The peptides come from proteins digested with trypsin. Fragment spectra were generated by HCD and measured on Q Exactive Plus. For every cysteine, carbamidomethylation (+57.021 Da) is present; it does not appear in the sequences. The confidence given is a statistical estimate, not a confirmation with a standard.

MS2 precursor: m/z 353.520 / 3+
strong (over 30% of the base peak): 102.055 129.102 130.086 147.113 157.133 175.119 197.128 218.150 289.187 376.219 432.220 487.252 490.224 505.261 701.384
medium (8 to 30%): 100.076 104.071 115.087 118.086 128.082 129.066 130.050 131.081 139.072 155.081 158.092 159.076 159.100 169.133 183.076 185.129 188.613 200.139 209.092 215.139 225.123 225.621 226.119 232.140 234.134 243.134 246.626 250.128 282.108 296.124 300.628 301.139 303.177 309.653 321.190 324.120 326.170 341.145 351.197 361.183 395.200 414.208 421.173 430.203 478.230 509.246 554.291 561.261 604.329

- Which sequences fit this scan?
  * NDKPVESAAK (prob. 99%)

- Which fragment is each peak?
  y1 147.113 | y2 218.150 | y3 289.187 | y4 376.219 | y4²⁺ 188.613 | y5 505.261 | y6 604.329 | y7 701.384 | y7²⁺ 351.197 | b5 554.291 | y1-H2O 129.102 | y1-NH3 130.086 | y2-H2O 200.139 | y5-H2O 487.252 | b3-NH3 341.145 | PVE internal 326.170 | immonium E 102.055

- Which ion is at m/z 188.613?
  m/z 188.613 is labelled y4²⁺, which refers to the last 4 residues (SAAK), charge 2+.

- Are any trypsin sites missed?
  Zero missed sites.

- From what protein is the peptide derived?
  C2H2-type domain-containing protein (AXG93_93s1050, A0A176WS62), residues 921 to 930 (not unique: other genes encoding it, 1).